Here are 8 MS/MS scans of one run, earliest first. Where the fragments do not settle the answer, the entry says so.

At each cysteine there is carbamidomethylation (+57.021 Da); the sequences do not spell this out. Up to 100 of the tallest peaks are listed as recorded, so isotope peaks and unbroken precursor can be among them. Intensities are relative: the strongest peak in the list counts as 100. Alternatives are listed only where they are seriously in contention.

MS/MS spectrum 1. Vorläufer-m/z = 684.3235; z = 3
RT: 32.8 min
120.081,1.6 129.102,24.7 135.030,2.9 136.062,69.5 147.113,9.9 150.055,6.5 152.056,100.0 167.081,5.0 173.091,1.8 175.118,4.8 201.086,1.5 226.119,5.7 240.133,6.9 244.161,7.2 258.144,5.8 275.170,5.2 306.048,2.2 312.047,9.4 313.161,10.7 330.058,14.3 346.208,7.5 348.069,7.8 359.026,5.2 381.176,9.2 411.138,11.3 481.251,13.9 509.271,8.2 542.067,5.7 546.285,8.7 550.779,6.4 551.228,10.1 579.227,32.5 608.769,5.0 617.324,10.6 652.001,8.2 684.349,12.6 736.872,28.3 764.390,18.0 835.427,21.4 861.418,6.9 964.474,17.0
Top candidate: SRS[+79.9663]PAPPADKEAFAAEAQK 80%; else S[+79.9663]RSPAPPADKEAFAAEAQK 20%
The site of the modification is ambiguous.
Explained peaks under the best match:
immonium F: 120.081
y1-18: 129.102
y1: 147.113
y2-17: 258.144
y2: 275.170
b3-98: 313.161
y3: 346.208
internal PPAD: 381.176
b3: 411.138
b5-98: 481.251
internal PPADK: 509.271
y5: 546.285
a5: 551.228
b5: 579.227
b11^2+: 608.769
y6: 617.324
y14^2+: 736.872
y7: 764.390
y8: 835.427
b9-98: 861.418
y9: 964.474

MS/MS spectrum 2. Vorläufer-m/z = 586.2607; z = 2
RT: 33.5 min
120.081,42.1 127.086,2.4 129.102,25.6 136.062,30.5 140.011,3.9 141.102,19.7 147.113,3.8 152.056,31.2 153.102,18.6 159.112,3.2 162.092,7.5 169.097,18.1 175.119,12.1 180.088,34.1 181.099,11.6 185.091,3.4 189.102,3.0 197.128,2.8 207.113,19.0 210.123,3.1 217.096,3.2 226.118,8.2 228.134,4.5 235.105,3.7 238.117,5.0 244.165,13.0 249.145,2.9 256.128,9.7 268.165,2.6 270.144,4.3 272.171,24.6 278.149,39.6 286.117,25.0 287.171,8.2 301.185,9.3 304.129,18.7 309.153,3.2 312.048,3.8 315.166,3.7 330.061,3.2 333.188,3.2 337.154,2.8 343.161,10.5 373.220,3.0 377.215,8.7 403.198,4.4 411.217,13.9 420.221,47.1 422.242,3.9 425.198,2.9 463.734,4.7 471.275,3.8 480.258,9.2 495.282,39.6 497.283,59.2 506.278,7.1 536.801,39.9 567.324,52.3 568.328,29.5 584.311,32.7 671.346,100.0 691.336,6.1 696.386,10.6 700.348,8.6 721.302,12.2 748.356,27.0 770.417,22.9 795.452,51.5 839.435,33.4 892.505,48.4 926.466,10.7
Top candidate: FSS[+79.9663]VSSPQPR 99%
Explained peaks:
immonium F: 120.081
y1: 175.119
a2: 207.113
b2-18: 217.096
b2: 235.105
y2: 272.171
b3-98: 304.129
b4-98: 403.198
y8-98^2+: 420.221
y9-98^2+: 463.734
y4-17: 480.258
y4: 497.283
y5: 584.311
y6: 671.346
y7: 770.417
y8-98: 839.435
y9-98: 926.466

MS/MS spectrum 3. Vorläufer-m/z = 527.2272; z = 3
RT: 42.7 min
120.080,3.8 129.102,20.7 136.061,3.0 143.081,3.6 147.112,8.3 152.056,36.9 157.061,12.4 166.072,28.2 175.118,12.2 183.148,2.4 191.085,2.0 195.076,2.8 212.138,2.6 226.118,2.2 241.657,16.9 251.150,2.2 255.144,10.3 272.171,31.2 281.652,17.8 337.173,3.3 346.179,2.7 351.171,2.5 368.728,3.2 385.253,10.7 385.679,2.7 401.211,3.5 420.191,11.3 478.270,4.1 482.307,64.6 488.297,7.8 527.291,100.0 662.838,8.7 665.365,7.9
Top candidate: SS[+79.9663]PQHSLS[+79.9663]NPLPR 70%; else S[+79.9663]SPQHSLS[+79.9663]NPLPR 20%; else other 10%
The site of the modification is ambiguous.
Explained peaks under the best match:
b2-98: 157.061
y1: 175.118
internal PQ: 226.118
y4^2+: 241.657
y2-17: 255.144
y2: 272.171
y3: 385.253
y4: 482.307
y6-98: 665.365

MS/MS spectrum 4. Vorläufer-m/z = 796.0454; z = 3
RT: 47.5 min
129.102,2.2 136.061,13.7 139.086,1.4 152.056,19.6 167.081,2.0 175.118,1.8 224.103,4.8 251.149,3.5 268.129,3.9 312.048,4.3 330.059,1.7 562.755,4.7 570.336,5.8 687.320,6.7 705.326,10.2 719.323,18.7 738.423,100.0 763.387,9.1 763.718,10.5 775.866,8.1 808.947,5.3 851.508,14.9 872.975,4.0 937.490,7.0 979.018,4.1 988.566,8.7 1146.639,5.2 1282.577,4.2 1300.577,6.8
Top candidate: S[+79.9663]PTM[+15.9949]EQAVQTASAHLPAPAAVGR 95%
Explained peaks:
b2-98: 167.081
y1: 175.118
internal HL: 251.149
b3-98: 268.129
y6: 570.336
b14-98^2+: 719.323
y8: 738.423
prec-98^3+: 763.387
prec-98^3+ M+1: 763.718
b15-98^2+: 775.866
y17^2+: 808.947
y9: 851.508
y18^2+: 872.975
y19^2+: 937.490
y10: 988.566
y12: 1146.639
b13-98: 1300.577

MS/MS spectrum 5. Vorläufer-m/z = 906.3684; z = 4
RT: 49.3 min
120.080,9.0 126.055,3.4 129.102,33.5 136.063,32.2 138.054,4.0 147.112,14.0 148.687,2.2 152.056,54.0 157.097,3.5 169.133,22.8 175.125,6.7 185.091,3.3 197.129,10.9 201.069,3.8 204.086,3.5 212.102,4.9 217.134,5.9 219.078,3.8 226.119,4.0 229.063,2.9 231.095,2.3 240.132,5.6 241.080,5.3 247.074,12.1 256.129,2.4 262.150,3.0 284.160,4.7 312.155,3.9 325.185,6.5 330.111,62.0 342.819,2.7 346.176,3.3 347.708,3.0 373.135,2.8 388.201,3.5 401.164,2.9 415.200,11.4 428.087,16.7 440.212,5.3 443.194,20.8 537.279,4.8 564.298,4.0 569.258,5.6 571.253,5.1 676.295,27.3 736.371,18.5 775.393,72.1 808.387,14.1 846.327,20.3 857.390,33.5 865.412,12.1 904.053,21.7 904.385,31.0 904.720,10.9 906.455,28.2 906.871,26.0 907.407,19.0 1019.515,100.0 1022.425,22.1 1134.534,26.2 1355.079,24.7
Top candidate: MDT[+79.9663]IQEDPSTDSHMDEDGFEKDPFPNSSTAAK 85%; else other 15%
Explained peaks:
immonium F: 120.080
y1-18: 129.102
y1: 147.112
internal PS-28: 157.097
internal PS: 185.091
internal PN: 212.102
a2: 219.078
b2-18: 229.063
b2: 247.074
b3-98: 330.111
internal QED: 373.135
y8^2+: 388.201
internal DPST: 401.164
b3: 428.087
b4-98: 443.194
y6: 564.298
b5-98: 571.253
y8: 775.393
y25^3+: 904.053
y25^3+ M+1: 904.385
y25^3+ M+2: 904.720
y10: 1019.515
y11: 1134.534

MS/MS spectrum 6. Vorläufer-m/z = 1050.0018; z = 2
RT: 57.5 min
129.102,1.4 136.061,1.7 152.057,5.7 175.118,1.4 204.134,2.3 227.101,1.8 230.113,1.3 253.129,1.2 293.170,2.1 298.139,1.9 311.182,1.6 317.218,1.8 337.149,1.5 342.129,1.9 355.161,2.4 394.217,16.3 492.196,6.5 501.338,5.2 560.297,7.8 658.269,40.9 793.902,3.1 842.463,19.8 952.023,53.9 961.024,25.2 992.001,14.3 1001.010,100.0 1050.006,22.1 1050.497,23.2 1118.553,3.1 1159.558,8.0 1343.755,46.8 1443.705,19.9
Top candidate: GPRT[+79.9663]PS[+79.9663]PPPPIPEDIALGK 90%
Explained peaks:
y1-18: 129.102
y2: 204.134
internal PE: 227.101
b3-18: 293.170
b3: 311.182
y3: 317.218
internal PED: 342.129
b4-98: 394.217
b4: 492.196
y5: 501.338
b6-98: 658.269
y8: 842.463
prec-98^2+: 1001.010
prec^2+: 1050.006
b11-98: 1159.558
y13: 1343.755

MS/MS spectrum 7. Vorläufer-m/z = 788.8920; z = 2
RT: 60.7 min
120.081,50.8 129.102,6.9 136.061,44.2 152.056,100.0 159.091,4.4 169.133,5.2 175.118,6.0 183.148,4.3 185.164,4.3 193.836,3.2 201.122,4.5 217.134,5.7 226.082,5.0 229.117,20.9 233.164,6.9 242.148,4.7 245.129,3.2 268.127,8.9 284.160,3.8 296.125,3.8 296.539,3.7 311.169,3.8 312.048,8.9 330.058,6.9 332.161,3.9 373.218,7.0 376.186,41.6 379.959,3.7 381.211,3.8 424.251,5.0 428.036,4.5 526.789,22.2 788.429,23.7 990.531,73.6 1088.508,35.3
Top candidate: IDFIPVS[+79.9663]PAPSPTR 75%; else IDFIPVSPAPS[+79.9663]PTR 15%
The site of the modification is ambiguous.
Explained peaks under the best match:
immonium F: 120.081
y1: 175.118
a2: 201.122
b2: 229.117
y3: 373.218
b3: 376.186
y10-98: 990.531
y10: 1088.508

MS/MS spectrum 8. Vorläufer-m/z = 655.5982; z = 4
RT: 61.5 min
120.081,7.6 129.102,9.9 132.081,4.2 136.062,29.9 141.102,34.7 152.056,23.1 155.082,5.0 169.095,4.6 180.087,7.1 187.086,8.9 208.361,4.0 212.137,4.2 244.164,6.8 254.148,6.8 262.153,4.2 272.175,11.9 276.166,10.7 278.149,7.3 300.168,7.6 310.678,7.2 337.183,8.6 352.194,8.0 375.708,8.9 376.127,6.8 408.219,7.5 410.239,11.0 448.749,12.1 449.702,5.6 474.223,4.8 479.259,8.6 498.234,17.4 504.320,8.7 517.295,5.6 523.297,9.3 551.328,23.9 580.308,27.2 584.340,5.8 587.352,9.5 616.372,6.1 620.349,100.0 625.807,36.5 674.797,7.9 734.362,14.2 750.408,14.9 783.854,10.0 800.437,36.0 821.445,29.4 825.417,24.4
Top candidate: TPPAAAALGAPPPLVTAAGPPT[+79.9663]PPGPPR 90%
Explained peaks:
internal PA-28: 141.102
internal GP: 155.082
internal PA: 169.095
y5^2+: 262.153
y2: 272.175
b3-18: 278.149
y6^2+: 310.678
internal PPAA: 337.183
y3-17: 352.194
internal PPT[+79.9663]: 376.127
internal PPAAA: 408.219
y8^2+: 449.702
internal PPAAAA: 479.259
y9^2+: 498.234
y5: 523.297
b7: 580.308
y6: 620.349
b9: 750.408
y8-98: 800.437
b10: 821.445

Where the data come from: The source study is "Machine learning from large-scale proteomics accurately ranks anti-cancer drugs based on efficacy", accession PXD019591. Taxonomy: Homo sapiens. Experimental condition: material: cancer cell line. The digesting enzyme was trypsin. For these measurements the instrument was Q Exactive Plus.